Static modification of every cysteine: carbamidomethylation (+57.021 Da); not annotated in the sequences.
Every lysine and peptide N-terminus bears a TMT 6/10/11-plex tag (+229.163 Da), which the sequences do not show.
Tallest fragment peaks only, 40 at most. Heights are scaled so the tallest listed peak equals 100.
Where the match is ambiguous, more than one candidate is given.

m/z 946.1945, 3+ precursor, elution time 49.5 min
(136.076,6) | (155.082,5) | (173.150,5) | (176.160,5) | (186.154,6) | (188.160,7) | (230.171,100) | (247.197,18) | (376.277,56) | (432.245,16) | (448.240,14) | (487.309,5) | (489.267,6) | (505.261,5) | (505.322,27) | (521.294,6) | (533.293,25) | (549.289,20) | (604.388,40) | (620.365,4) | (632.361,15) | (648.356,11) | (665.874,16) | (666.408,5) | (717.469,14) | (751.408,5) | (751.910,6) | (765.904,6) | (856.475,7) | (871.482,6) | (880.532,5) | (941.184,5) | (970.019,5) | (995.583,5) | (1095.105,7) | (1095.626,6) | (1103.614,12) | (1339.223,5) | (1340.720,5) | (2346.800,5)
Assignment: W(ox)TVPEKDGGSPITNYIVEK
Est. probability: 90%
Formula: C121[13C]12H209N26[15N]3O38
Calculated monoisotopic mass: 2835.5627 Da
Error: -0.4 ppm
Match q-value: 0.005
Organism: Mus musculus
Measured neutral mass: 2835.562 Da
Stretches of unproven order: P4-D7, G8-I12, T13-N14
Explained peaks: 136.076 = immonium Y | 230.171 = cleaved tag | 376.277 = y1 | 432.245 = b1 | 487.309 = y2-18 | 505.322 = y2 | 533.293 = b2 | 604.388 = y3 | 632.361 = b3 | 665.874 = b7^2 | 717.469 = y4 | 871.482 = b12^2 | 880.532 = y5 | 970.019 = b14-18^2 | 1095.626 = y7

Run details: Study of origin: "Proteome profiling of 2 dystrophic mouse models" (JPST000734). The sample derives from Mus musculus. Recorded for this sample: strain: C57BL/6 background; material: tibialis anterior muscle; health: mixed: healthy and Duchenne muscular dystrophy models; time: 80 weeks of age; multiplexed genotypes: wild type, mdx, mdx52 (3 mice each); fraction: IEF fraction 65. For digestion, trypsin was used. Instrument = Q Exactive; fragmentation = HCD.